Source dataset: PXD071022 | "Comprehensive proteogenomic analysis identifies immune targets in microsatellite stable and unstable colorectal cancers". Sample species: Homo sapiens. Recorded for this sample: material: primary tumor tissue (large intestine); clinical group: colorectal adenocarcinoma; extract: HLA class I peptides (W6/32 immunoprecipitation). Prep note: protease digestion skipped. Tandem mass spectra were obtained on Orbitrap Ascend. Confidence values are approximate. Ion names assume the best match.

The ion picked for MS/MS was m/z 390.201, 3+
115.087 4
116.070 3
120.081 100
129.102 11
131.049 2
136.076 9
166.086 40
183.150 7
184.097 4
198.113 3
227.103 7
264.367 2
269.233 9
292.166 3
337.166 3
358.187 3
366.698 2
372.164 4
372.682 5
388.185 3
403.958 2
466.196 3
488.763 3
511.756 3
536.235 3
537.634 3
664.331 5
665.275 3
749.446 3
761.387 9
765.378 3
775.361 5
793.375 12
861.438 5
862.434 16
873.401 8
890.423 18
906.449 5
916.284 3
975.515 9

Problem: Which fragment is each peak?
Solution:
| m/z | ion |
|---|---|
| 120.081 | imm F |
| 166.086 | y1 |
| 890.423 | b7 |
| 862.434 | a7 |
| 793.375 | b6 |
| 136.076 | imm Y |
| 873.401 | b7-NH3 |
| 227.103 | EP internal |
| 664.331 | b5 |
| 775.361 | b6-H2O |
| 765.378 | a6 |
| 292.166 | b2 |
| 536.235 | YKED internal |
| 388.185 | b6-H2O++ |

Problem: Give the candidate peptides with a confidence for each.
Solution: KYKEDEPLF
Assignment confidence: 0.99

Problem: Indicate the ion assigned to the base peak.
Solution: You are looking at imm F at m/z 120.081, which corresponds to the immonium ion of phenylalanine.

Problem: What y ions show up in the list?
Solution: y1.

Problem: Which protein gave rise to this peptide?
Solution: Antizyme inhibitor 1 (AZIN1, O14977), residues 341 to 349.

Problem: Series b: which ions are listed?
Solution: b2, b5, b6 and b7.